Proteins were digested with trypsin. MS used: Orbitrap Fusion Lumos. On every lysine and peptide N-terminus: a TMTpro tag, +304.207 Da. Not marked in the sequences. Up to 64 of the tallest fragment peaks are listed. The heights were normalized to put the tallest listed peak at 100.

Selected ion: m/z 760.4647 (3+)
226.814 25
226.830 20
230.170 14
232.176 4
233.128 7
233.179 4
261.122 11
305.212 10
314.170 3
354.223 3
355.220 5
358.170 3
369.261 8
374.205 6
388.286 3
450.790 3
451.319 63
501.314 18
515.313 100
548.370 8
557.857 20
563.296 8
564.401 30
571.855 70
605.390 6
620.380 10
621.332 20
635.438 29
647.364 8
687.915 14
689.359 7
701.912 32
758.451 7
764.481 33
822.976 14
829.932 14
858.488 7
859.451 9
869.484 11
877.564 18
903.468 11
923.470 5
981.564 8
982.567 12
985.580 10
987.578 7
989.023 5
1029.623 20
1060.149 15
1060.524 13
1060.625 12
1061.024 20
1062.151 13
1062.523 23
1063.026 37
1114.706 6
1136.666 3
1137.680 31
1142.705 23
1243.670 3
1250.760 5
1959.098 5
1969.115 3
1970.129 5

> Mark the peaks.
451.319: y1
564.401: y2
635.438: y3
764.481: y4
877.564: y5
1137.680: y7
1250.760: y8
369.261: b1²⁺
450.790: b2²⁺
1029.623: b3
515.313: b3²⁺
1142.705: b4
571.855: b4²⁺
620.380: b5²⁺
701.912: b6²⁺
758.451: b7²⁺
822.976: b8²⁺
858.488: b9²⁺
1114.706: a4
233.128: PY-CO internal
261.122: PY internal
314.170: IEA internal
374.205: IPY internal
305.212: tag ion

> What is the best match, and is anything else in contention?
KYEIPYIEAIK
Probability correct: 0.99

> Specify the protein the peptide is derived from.
Putative type 4 fimbrial biogenesis protein PilM (pilM, Q6MMP1), residues 332 to 342.

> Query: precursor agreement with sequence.
theoretical_mz=760.4659; error=-1.6 ppm.

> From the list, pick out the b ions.
b1, b2, b3, b4, b5, b6, b7, b8 and b9.